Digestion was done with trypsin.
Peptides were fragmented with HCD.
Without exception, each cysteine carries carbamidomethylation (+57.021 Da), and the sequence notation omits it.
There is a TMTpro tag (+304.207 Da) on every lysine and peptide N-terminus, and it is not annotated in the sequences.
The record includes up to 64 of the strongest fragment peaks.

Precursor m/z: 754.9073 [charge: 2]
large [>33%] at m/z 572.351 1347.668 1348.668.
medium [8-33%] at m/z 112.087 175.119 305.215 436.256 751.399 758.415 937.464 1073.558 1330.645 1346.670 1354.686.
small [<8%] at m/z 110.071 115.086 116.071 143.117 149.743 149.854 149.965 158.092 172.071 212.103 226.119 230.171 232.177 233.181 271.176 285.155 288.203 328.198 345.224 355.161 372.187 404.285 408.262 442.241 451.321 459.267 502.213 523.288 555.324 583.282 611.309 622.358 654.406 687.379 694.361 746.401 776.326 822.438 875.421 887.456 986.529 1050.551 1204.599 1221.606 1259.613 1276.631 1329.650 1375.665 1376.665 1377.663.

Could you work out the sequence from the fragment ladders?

Precursor m/z 754.9073 at 2+ works out to 1507.800 Da neutral mass.

Starting from water plus a proton (19.018), the y series reads from the C-terminus:
y1 175.119: +156.101 = R
y2 288.203: +113.084 = L/I
y3 345.224: +57.021 = G
y4 459.267: +114.043 = N
y5 572.351: +113.084 = L/I
y6 687.379: +115.028 = D
y7 758.415: +71.036 = A
y8 887.456: +129.041 = E
y9 986.529: +99.073 = V
y10 1073.558: +87.029 = S
From the last y ion up to MH+: 435.25 = M with the terminal +304.21

We read the b series from the N-terminus, starting from a proton (1.007):
b1 436.256: +435.249 = M with the terminal +304.21
b2 523.288: +87.032 = S
b3 622.358: +99.070 = V
b4 751.399: +129.041 = E
b5 822.438: +71.039 = A
b6 937.464: +115.026 = D
b7 1050.551: +113.087 = L/I
b9 1221.606: +171.055 = possibly G + N
MH+ less water exceeds the last b ion by 269.19, corresponding to possibly L/I + R

Spectrum assigned to MSVEADINGLR (calc. 1507.799 Da). Caveat: nothing in these steps tells L from I.

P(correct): 0.99
Interpreted peaks: [(112.087, "R-NH3 immonium"), (158.092, "y1-NH3"), (172.071, "int NG"), (175.119, "y1"), (271.176, "y2-NH3"), (285.155, "int ING"), (288.203, "y2"), (305.215, "whole tag"), (328.198, "y3-NH3"), (345.224, "y3"), (408.262, "a1"), (436.256, "b1"), (442.241, "y4-NH3"), (459.267, "y4"), (523.288, "b2"), (555.324, "y5-NH3"), (572.351, "y5"), (622.358, "b3"), (687.379, "y6"), (746.401, "p-NH3^2"), (751.399, "b4"), (758.415, "y7"), (822.438, "b5"), (887.456, "y8"), (937.464, "b6"), (986.529, "y9"), (1050.551, "b7"), (1073.558, "y10"), (1221.606, "b9")]